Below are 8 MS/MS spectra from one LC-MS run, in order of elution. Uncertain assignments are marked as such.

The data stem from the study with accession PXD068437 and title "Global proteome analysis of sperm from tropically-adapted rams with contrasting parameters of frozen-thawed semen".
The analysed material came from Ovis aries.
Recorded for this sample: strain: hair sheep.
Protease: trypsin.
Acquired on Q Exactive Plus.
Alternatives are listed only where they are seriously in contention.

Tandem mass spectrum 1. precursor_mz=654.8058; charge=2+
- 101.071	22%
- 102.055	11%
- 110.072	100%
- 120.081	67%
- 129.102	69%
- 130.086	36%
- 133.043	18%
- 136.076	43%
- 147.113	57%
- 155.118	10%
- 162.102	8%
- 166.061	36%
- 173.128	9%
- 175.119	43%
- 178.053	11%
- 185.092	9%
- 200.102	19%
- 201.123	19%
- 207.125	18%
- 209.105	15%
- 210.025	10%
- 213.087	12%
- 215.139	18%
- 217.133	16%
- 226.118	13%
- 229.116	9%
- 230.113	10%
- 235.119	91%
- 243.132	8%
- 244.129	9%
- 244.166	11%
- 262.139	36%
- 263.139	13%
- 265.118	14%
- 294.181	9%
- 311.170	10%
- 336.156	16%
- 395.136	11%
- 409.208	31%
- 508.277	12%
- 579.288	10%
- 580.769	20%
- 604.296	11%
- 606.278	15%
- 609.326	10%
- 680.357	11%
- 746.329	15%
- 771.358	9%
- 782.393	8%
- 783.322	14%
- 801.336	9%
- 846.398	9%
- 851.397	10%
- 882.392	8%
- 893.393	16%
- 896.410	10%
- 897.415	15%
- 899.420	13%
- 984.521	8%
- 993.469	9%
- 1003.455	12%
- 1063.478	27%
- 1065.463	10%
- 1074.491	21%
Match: PHAC[Carbamidomethyl]YATVFDK
Match confidence: 0.99
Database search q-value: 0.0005; Termini: one end was not made by the enzyme
Matched peaks: 110.072 (imm(H)); 120.081 (imm(F)); 129.102 (y1-H2O); 130.086 (y1-NH3); 133.043 (imm(C(cam))); 136.076 (imm(Y)); 147.113 (y1); 173.128 (internal TV-CO); 201.123 (internal TV); 207.125 (a2); 209.105 (internal HA); 235.119 (b2); 244.129 (y2-H2O); 262.139 (y2); 336.156 (internal YAT); 395.136 (internal AC[Carbamidomethyl]Y); 409.208 (y3); 508.277 (y4); 606.278 (y10++); 609.326 (y5); 680.357 (y6); 783.322 (b7-H2O); 801.336 (b7); 882.392 (b8-H2O); 1003.455 (y8); 1074.491 (y9)

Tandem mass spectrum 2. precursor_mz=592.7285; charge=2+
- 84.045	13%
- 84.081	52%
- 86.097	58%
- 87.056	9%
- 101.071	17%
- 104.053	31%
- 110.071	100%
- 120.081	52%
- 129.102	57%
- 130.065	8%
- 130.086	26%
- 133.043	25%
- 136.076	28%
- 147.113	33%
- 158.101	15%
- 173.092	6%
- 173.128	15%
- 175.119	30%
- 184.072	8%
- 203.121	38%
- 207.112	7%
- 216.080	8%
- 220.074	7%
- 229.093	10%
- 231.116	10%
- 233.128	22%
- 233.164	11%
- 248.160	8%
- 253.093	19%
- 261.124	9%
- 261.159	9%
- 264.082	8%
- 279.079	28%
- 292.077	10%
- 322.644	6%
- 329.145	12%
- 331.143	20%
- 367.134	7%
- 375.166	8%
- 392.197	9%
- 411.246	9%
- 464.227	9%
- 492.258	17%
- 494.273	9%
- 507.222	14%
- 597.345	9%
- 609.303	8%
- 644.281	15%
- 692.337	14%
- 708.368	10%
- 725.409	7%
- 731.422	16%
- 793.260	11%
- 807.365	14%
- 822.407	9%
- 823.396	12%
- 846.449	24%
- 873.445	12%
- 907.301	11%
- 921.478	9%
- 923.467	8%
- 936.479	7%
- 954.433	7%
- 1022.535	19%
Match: C[Pyro-carbamidomethyl]YSFHDNMK
Match confidence: 0.70
Matched peaks: 84.081 (imm(K-NH3)); 87.056 (imm(N)); 104.053 (imm(M)); 110.071 (imm(H)); 120.081 (imm(F)); 129.102 (y1-H2O); 130.086 (y1-NH3); 136.076 (imm(Y)); 147.113 (y1); 261.124 (y2-NH3); 279.079 (a2); 322.644 (y5++); 367.134 (internal HDN); 375.166 (y3-NH3); 392.197 (y3); 507.222 (y4); 644.281 (y5); 793.260 (b6); 907.301 (b7)

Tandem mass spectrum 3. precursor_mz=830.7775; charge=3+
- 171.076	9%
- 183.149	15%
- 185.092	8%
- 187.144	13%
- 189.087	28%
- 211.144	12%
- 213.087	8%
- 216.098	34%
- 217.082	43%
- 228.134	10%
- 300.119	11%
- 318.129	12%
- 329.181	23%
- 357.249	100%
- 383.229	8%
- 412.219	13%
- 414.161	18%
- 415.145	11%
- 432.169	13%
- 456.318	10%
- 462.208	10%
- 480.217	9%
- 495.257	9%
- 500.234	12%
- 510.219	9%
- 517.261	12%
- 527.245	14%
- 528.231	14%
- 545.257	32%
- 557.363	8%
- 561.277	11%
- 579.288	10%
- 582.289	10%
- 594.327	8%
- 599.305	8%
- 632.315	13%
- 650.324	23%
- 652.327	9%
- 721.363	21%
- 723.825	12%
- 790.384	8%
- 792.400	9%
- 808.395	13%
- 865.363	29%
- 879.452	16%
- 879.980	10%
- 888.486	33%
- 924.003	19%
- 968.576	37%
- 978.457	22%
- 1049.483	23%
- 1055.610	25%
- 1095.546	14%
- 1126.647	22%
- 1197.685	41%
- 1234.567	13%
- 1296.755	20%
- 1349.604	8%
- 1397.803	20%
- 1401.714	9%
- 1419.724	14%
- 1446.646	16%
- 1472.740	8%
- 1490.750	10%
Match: TVQSQIGPPLTDSRPLGSPPNATR picked at isotope +1
Match confidence: 0.45
Matched peaks: 329.181 (b3); 527.245 (b5-NH3); 879.452 (y17-H2O++); 888.486 (y17++)

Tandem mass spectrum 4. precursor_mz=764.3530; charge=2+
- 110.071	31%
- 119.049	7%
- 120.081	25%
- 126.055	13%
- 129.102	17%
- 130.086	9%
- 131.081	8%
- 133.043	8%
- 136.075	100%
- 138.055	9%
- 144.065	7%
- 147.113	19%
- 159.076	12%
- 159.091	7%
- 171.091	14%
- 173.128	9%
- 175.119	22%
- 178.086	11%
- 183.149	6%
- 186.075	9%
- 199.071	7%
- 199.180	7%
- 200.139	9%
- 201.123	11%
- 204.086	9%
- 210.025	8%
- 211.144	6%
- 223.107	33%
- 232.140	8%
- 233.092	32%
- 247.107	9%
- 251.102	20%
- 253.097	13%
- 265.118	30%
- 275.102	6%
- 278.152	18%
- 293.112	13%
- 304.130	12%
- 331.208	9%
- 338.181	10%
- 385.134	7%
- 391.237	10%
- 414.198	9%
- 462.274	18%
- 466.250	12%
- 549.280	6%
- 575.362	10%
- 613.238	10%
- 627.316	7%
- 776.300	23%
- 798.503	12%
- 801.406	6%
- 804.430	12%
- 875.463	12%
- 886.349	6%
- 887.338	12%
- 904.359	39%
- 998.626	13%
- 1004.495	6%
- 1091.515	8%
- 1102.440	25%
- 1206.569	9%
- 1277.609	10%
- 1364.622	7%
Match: YSAS[Formyl]SEANDIALMK
Match confidence: 0.45
Alternatives: YSASS[Formyl]EANDIALMK - 0.45
Same sequence; the site is what is uncertain.
Matched peaks for the first candidate: 129.102 (y1-H2O); 130.086 (y1-NH3); 136.075 (imm(Y)); 147.113 (y1); 223.107 (a2); 233.092 (b2-H2O); 251.102 (b2); 278.152 (y2); 304.130 (b3-H2O); 391.237 (y3); 414.198 (internal ANDI); 462.274 (y4); 575.362 (y5); 804.430 (y7); 875.463 (y8); 1004.495 (y9); 1206.569 (y11); 1277.609 (y12); 1364.622 (y13)

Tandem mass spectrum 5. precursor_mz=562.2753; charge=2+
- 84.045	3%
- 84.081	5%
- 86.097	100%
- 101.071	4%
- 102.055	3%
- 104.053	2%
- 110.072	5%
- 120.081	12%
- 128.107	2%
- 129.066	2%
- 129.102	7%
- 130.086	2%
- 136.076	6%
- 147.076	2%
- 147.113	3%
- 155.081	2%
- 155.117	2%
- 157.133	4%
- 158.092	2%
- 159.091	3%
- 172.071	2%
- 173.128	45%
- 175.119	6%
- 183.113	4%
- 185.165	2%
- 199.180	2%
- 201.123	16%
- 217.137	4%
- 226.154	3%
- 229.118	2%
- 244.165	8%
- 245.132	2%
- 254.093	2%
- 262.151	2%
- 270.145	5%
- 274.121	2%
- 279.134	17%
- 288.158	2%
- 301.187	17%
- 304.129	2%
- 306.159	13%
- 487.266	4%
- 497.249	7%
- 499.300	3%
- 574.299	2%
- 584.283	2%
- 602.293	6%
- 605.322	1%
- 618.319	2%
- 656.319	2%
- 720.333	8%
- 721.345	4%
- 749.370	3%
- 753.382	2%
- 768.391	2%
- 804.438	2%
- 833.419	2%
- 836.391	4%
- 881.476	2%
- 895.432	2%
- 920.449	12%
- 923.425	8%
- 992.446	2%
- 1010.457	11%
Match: ISSSFS[Formyl]WGPK
Match confidence: 0.90
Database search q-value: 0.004
Matched peaks: 84.081 (imm(K-NH3)); 86.097 (imm(L/I)); 120.081 (imm(F)); 129.102 (y1-H2O); 130.086 (y1-NH3); 147.113 (y1); 155.081 (internal GP); 159.091 (imm(W)); 173.128 (a2); 183.113 (b2-H2O); 201.123 (b2); 226.154 (y2-H2O); 244.165 (y2); 270.145 (b3-H2O); 288.158 (b3); 301.187 (y3); 487.266 (y4); 584.283 (y5-H2O); 602.293 (y5); 836.391 (y7); 923.425 (y8); 992.446 (y9-H2O); 1010.457 (y9)

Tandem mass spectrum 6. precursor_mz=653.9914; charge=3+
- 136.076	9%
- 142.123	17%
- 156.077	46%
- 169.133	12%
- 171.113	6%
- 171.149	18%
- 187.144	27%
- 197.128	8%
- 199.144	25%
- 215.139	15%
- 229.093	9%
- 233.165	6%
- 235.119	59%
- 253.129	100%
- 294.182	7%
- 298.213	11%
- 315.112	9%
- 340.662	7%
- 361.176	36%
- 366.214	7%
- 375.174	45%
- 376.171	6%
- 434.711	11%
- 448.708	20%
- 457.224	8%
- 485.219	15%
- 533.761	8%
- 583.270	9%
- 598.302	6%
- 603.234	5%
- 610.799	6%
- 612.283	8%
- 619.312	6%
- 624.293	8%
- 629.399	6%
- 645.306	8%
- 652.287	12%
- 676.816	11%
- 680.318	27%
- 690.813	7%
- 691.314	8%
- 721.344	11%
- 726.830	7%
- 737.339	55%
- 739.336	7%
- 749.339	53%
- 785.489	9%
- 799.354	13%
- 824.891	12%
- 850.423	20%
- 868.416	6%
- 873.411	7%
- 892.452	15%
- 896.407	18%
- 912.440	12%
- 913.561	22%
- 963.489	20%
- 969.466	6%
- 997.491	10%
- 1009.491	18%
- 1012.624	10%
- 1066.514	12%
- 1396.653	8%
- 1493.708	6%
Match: ITPPVTC[Carbamidomethyl]GHFIGPGC[Carbamidomethyl]LPH
Match confidence: 0.99
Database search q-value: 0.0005; Termini: one end was not made by the enzyme
Matched peaks: 156.077 (y1); 187.144 (a2); 197.128 (b2-H2O); 215.139 (b2); 235.119 (y2-H2O); 253.129 (y2); 294.182 (b3-H2O); 315.112 (internal PGC[Carbamidomethyl]); 340.662 (y6++); 366.214 (y3); 583.270 (y5); 612.283 (internal PPVTC[Carbamidomethyl]G); 652.287 (internal PVTC[Carbamidomethyl]GH); 680.318 (y6); 726.830 (y13++); 737.339 (y7); 824.891 (y15++); 850.423 (y8); 873.411 (y16++); 997.491 (y9)

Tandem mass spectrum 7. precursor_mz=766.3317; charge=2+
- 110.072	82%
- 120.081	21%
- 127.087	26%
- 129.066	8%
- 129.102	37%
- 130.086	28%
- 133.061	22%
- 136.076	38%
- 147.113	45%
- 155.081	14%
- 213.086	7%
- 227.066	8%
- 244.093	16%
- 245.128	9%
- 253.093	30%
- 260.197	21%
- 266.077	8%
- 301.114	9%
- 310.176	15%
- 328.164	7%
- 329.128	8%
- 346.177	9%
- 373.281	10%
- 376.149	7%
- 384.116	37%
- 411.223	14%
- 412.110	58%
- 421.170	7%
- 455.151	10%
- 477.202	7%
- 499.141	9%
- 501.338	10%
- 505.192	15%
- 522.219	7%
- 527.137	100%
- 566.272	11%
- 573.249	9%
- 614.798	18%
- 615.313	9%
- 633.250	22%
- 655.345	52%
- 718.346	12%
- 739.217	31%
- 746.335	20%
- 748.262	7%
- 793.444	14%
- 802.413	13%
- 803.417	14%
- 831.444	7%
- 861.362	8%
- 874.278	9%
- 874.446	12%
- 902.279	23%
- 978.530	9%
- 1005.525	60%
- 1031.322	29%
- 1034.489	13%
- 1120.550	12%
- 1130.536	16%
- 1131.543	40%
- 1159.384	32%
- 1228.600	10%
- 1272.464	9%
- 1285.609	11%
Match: C[Pyro-carbamidomethyl]MHDPDYEQLLK
Match confidence: 0.70
Matched peaks: 110.072 (imm(H)); 129.102 (y1-H2O); 130.086 (y1-NH3); 136.076 (imm(Y)); 147.113 (y1); 213.086 (internal DP); 253.093 (internal HD); 260.197 (y2); 373.281 (y3); 376.149 (internal PDY); 384.116 (a3); 412.110 (b3); 421.170 (internal YEQ); 499.141 (a4); 501.338 (y4); 505.192 (internal PDYE); 527.137 (b4); 633.250 (internal PDYEQ); 739.217 (b6); 746.335 (internal PDYEQL); 793.444 (y6); 902.279 (b7); 1005.525 (y8); 1031.322 (b8); 1120.550 (y9); 1159.384 (b9); 1272.464 (b10)

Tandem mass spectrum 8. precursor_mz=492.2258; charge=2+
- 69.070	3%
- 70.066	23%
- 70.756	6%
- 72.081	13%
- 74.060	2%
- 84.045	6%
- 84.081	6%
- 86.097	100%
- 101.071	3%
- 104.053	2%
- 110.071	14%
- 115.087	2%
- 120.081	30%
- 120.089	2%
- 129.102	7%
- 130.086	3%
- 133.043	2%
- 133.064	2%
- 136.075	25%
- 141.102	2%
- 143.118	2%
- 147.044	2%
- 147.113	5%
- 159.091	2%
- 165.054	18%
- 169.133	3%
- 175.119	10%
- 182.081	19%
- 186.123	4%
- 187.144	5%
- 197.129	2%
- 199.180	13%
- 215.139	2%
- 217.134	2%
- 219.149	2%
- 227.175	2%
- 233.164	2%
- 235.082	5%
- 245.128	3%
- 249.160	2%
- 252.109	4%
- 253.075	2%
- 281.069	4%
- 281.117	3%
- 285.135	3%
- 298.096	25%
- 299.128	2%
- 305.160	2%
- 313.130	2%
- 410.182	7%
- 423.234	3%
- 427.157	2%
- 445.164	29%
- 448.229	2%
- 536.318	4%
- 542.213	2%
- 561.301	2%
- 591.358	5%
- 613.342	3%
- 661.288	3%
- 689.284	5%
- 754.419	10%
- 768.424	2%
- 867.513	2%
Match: C[Carbamidomethyl]HFPFIY
Match confidence: 0.90
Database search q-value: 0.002; Termini: one end was not made by the enzyme
Matched peaks: 70.066 (imm(P)); 86.097 (imm(L/I)); 110.071 (imm(H)); 120.081 (imm(F)); 133.043 (a1); 136.075 (imm(Y)); 182.081 (y1); 217.134 (internal FP-CO); 245.128 (internal FP); 285.135 (internal HF); 298.096 (b2); 427.157 (b3-H2O); 445.164 (b3); 542.213 (b4); 661.288 (a5); 689.284 (b5)